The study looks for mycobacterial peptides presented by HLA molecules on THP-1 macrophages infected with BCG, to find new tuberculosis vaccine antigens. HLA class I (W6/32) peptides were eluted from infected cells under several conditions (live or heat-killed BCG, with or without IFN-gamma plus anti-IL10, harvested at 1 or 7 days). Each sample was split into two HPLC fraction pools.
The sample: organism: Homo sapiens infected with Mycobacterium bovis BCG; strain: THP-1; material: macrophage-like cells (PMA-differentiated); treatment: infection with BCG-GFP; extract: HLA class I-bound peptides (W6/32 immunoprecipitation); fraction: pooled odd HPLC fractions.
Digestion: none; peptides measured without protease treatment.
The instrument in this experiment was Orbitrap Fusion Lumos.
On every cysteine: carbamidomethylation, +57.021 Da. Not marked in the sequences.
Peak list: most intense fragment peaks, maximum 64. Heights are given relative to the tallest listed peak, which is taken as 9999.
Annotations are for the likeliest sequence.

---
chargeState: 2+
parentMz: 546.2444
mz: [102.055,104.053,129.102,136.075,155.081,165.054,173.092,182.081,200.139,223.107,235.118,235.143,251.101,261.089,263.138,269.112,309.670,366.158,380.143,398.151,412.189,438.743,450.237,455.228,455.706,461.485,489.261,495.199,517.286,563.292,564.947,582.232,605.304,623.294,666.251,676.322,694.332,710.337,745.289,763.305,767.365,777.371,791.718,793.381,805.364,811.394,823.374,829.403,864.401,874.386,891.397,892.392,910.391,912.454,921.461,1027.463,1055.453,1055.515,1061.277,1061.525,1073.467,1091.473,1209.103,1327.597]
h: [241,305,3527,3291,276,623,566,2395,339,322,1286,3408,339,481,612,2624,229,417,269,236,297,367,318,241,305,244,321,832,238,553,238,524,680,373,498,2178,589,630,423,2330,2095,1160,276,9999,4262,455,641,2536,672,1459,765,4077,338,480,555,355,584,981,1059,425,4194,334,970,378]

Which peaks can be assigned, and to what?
{"a1": 102.055, "Imm-M": 104.053, "Imm-Y": 136.075, "a2": 173.092, "y1": 182.081, "y2-H2O": 251.101, "y2": 269.112, "internal PHM": 366.158, "y3-H2O": 380.143, "y3": 398.151, "b7 2+": 412.189, "b8 2+": 455.706, "internal PHME": 495.199, "b5": 563.292, "internal PHMES": 582.232, "y5": 666.251, "b6-H2O": 676.322, "b6": 694.332, "y6-H2O": 745.289, "y6": 763.305, "b7-H2O": 805.364, "b7": 823.374, "y7": 891.397, "b8-H2O": 892.392, "precursor": 1091.473}

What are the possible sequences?
EAKPHMESY
Confidence: very strong

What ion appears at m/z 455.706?
m/z 455.706 is assigned as b8 2+, that is, the first 8 residues (EAKPHMES), charge 2+.